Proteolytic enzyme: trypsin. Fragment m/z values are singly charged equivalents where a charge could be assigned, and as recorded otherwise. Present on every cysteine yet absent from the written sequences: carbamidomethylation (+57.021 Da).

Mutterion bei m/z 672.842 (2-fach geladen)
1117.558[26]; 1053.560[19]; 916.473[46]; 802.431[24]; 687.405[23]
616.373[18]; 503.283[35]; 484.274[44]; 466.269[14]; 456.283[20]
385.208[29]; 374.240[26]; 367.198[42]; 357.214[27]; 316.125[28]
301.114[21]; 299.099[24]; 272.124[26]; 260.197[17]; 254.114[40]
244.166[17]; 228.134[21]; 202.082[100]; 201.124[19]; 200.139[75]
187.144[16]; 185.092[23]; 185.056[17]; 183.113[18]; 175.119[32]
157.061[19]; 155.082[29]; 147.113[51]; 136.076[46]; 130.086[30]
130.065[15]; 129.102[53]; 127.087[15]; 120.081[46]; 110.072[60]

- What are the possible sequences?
  SNNLNDAIENLK 99%

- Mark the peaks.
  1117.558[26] ?; 1053.560[19] ?; 916.473[46] y8; 802.431[24] y7; 687.405[23] y6
616.373[18] y5; 503.283[35] y4; 484.274[44] ?; 466.269[14] ?; 456.283[20] ?
385.208[29] ?; 374.240[26] y3; 367.198[42] ?; 357.214[27] y3-NH3; 316.125[28] b3
301.114[21] int. NDA; 299.099[24] b3-NH3; 272.124[26] ?; 260.197[17] y2; 254.114[40] ?
244.166[17] ?; 228.134[21] ?; 202.082[100] b2; 201.124[19] ?; 200.139[75] ?
187.144[16] ?; 185.092[23] ?; 185.056[17] b2-NH3; 183.113[18] ?; 175.119[32] ?
157.061[19] ?; 155.082[29] ?; 147.113[51] y1; 136.076[46] ?; 130.086[30] y1-NH3
130.065[15] ?; 129.102[53] y1-H2O; 127.087[15] ?; 120.081[46] ?; 110.072[60] ?

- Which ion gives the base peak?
  The ion b2 gives the peak at m/z 202.082; it corresponds to the first 2 residues (SN), charge 1+.

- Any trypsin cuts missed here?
  Zero missed sites.